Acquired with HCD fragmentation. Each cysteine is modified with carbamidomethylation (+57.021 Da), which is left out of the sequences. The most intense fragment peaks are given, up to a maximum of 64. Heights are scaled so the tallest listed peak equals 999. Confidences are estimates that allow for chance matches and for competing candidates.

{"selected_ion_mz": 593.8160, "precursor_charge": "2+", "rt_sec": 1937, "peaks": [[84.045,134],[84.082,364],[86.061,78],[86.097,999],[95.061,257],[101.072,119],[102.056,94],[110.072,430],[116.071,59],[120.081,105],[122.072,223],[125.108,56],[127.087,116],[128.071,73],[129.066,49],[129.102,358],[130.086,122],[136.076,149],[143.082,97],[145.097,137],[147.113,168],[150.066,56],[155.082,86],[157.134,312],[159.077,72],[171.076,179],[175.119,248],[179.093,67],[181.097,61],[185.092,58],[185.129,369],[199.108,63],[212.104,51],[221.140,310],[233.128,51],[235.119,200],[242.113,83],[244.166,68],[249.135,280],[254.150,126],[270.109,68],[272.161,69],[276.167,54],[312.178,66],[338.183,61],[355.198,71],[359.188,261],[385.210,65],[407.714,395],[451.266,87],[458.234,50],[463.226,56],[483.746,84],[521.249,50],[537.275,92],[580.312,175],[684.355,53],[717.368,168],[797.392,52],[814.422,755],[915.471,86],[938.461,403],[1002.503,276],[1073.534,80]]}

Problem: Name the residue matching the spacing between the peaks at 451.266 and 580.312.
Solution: A gap of 129.046 fits glutamate (E), residue mass 129.043.

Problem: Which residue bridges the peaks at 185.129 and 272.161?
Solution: That is a gap of 87.032, so it matches serine (S) (residue mass 87.032).

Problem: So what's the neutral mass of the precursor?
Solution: Taking the proton mass 1.00728 off the m/z and then multiplying by 2 gives 1185.617 Da.

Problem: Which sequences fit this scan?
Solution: IASTPHELYR - near certain, 99%

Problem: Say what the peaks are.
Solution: 175.119 is y1+; 338.183 is y2+; 451.266 is y3+; 580.312 is y4+; 717.368 is y5+; 359.188 is y5++; 814.422 is y6+; 407.714 is y6++; 915.471 is y7+; 458.234 is y7++; 1002.503 is y8+; 1073.534 is y9+; 537.275 is y9++; 185.129 is b2+; 272.161 is b3+; 797.392 is y6-NH3+; 254.150 is b3-H2O+; 355.198 is b4-H2O+; 157.134 is a2+; 244.166 is a3+; 159.077 is AS internal; 181.097 is TP-H2O internal; 199.108 is TP internal; 235.119 is PH internal; 84.045 is Imm-E-H2O; 86.097 is Imm-L/I; 102.056 is Imm-E; 110.072 is Imm-H; 136.076 is Imm-Y

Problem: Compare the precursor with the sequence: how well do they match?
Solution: The expected m/z is 593.8144, making the error +2.7 ppm.

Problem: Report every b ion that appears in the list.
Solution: b2 and b3.